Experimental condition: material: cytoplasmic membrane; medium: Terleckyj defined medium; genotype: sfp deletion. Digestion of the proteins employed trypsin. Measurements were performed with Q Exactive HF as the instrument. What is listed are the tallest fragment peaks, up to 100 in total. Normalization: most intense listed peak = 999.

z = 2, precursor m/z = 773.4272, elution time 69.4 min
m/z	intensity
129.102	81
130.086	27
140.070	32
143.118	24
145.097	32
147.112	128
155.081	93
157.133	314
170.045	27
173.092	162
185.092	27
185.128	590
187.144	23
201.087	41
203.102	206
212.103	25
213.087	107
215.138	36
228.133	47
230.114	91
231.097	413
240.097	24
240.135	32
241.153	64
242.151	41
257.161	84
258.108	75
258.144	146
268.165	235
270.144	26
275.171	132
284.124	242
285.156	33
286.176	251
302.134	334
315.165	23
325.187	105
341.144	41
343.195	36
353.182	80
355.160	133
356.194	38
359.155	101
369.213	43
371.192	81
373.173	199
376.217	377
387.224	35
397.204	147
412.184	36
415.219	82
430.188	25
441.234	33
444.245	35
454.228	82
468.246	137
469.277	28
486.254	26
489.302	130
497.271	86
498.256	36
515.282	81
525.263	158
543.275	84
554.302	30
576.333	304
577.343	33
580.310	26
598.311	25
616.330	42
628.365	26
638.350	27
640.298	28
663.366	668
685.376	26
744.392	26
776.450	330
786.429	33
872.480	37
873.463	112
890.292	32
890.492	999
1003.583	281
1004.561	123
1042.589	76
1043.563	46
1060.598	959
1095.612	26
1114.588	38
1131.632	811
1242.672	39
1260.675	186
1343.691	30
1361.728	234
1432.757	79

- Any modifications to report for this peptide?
  No, none to report.

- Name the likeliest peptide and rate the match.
  IATEAGINLSSLTQK (prob. 0.99)

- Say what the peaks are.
  147.112 is y1 | 275.171 is y2 | 376.217 is y3 | 489.302 is y4 | 576.333 is y5 | 663.366 is y6 | 776.450 is y7 | 890.492 is y8 | 1003.583 is y9 | 1060.598 is y10 | 1131.632 is y11 | 1260.675 is y12 | 1361.728 is y13 | 1432.757 is y14 | 185.128 is b2 | 286.176 is b3 | 415.219 is b4 | 486.254 is b5 | 543.275 is b6 | 129.102 is y1-H2O | 130.086 is y1-NH3 | 257.161 is y2-H2O | 258.144 is y2-NH3 | 872.480 is y8-H2O | 873.463 is y8-NH3 | 1042.589 is y10-H2O | 1043.563 is y10-NH3 | 1242.672 is y12-H2O | 268.165 is b3-H2O | 397.204 is b4-H2O | 468.246 is b5-H2O | 525.263 is b6-H2O | 638.350 is b7-H2O | 157.133 is a2 | 387.224 is a4 | 515.282 is a6 | 145.097 is int(AT-CO) | 155.081 is int(AT-H2O) | 173.092 is int(AT) | 187.144 is int(LT-CO) | 201.087 is int(EA) | 203.102 is int(TE-CO) | 212.103 is int(TQ-H2O) | 213.087 is int(TE-H2O) | 215.138 is int(LT) | 228.133 is int(IN) | 230.114 is int(TQ) | 231.097 is int(TE) | 240.097 is int(EAG-H2O) | 242.151 is int(AGI) | 258.108 is int(EAG) | 284.124 is int(ATE-H2O) | 285.156 is int(GIN) | 302.134 is int(ATE) | 315.165 is int(NLS) | 325.187 is int(LTQ-H2O) | 343.195 is int(LTQ) | 356.194 is int(AGIN) | 359.155 is int(TEAG) | 371.192 is int(EAGI) | 373.173 is int(ATEA)